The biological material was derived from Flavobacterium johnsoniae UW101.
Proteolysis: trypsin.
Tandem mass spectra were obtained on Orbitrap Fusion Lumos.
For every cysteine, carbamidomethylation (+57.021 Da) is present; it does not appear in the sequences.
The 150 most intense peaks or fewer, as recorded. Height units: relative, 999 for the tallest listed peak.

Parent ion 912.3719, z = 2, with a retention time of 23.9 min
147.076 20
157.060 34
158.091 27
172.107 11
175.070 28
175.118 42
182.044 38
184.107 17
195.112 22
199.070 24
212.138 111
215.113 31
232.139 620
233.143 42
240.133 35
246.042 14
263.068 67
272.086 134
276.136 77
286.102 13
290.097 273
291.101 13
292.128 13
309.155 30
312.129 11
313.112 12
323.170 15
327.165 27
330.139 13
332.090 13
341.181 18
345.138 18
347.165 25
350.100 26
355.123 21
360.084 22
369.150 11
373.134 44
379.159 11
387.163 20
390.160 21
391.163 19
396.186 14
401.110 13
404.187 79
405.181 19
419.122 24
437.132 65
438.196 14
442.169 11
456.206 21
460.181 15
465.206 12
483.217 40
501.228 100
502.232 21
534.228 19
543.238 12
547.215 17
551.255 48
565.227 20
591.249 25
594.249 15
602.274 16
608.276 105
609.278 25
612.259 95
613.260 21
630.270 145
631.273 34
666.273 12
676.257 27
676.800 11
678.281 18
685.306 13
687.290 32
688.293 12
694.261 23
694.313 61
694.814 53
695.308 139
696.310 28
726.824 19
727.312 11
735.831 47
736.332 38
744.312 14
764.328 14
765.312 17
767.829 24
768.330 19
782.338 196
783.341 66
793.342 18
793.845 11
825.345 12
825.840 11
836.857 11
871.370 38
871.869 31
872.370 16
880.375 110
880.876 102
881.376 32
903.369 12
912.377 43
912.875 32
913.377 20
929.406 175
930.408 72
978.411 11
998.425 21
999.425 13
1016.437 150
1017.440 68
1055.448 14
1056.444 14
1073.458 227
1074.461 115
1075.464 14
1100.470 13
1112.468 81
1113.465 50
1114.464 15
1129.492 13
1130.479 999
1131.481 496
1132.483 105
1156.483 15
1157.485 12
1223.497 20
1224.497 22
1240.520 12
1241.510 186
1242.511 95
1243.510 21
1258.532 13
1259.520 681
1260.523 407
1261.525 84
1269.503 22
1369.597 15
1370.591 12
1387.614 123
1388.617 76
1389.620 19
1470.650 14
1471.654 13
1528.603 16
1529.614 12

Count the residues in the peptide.
Residues: 18.

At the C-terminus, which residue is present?
Arginine (R)

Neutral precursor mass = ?
1822.729 Da, i.e. (m/z − 1.00728) × 2.

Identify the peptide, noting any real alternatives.
SSDM(ox)KEGGSFSSGFGN(deam)GR - very high, 99%

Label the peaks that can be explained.
147.076	a(2)
157.060	b(2)-H2O
158.091	y(1)-NH3
175.070	b(2)
175.118	y(1)
215.113	y(2)-NH3
232.139	y(2)
233.143	y(2) 13C
263.068	internal DM(ox)
272.086	b(3)-H2O
276.136	internal M(ox)K
290.097	b(3)
291.101	b(3) 13C
292.128	internal GSF
330.139	y(3)-NH3
332.090	internal SDM(ox)-H2O
347.165	y(3)
350.100	internal SDM(ox)
373.134	b(4)-CH4SO
379.159	internal GSFS
387.163	y(4)-NH3
391.163	internal DM(ox)K
404.187	y(4)
405.181	internal M(ox)KE
419.122	b(4)-H2O
437.132	b(4)
456.206	y(9)-H2O²⁺
465.206	y(9)²⁺
501.228	b(5)-CH4SO
502.232	b(5)-CH4SO 13C
534.228	y(5)-NH3
547.215	b(5)-H2O
551.255	y(5)
565.227	b(5)
591.249	y(6)-NH3
608.276	y(6)
609.278	y(6) 13C
630.270	y(13)²⁺
666.273	a(6)
676.257	b(6)-H2O
678.281	y(7)-NH3
685.306	y(14)-H2O²⁺
687.290	b(7)-CH4SO
688.293	b(7)-CH4SO 13C
694.261	b(6)
694.313	y(14)²⁺
694.814	y(14)²⁺ 13C
695.308	y(7)
696.310	y(7) 13C
735.831	y(15)-CH4SO²⁺
736.332	y(15)-CH4SO²⁺ 13C
744.312	b(8)-CH4SO
764.328	y(8)-H2O
765.312	y(8)-NH3
767.829	y(15)²⁺
768.330	y(15)²⁺ 13C
782.338	y(8)
783.341	y(8) 13C
793.342	y(16)-CH4SO²⁺
793.845	y(16)-CH4SO²⁺ 13C
825.345	y(16)²⁺
825.840	y(16)²⁺ 13C
880.375	precursor-CH4SO²⁺
880.876	precursor-CH4SO²⁺ 13C
881.376	precursor-CH4SO²⁺ 13C2
903.369	precursor-H2O²⁺
912.377	precursor²⁺
912.875	precursor²⁺ 13C
913.377	precursor²⁺ 13C2
929.406	y(9)
930.408	y(9) 13C
978.411	b(10)-CH4SO
998.425	y(10)-H2O
999.425	y(10)-H2O 13C
1016.437	y(10)
1017.440	y(10) 13C
1055.448	y(11)-H2O
1056.444	y(11)-H2O 13C
1073.458	y(11)
1074.461	y(11) 13C
1075.464	y(11) 13C2
1112.468	y(12)-H2O
1113.465	y(12)-H2O 13C
1114.464	y(12)-H2O 13C2
1130.479	y(12)
1131.481	y(12) 13C
1132.483	y(12) 13C2
1241.510	y(13)-H2O
1242.511	y(13)-H2O 13C
1243.510	y(13)-H2O 13C2
1259.520	y(13)
1260.523	y(13) 13C
1261.525	y(13) 13C2
1369.597	y(14)-H2O
1370.591	y(14)-H2O 13C
1387.614	y(14)
1388.617	y(14) 13C
1389.620	y(14) 13C2
1470.650	y(15)-CH4SO
1471.654	y(15)-CH4SO 13C
1528.603	b(16)-CH4SO
1529.614	b(16)-CH4SO 13C

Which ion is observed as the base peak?
m/z 1130.479 represents y(12), namely the last 12 residues (GGSFSSGFGNGR), charge 1+.

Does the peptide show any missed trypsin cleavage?
Count: 1. Location: after K5.

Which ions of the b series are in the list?
b2, b3, b4, b5 and b6.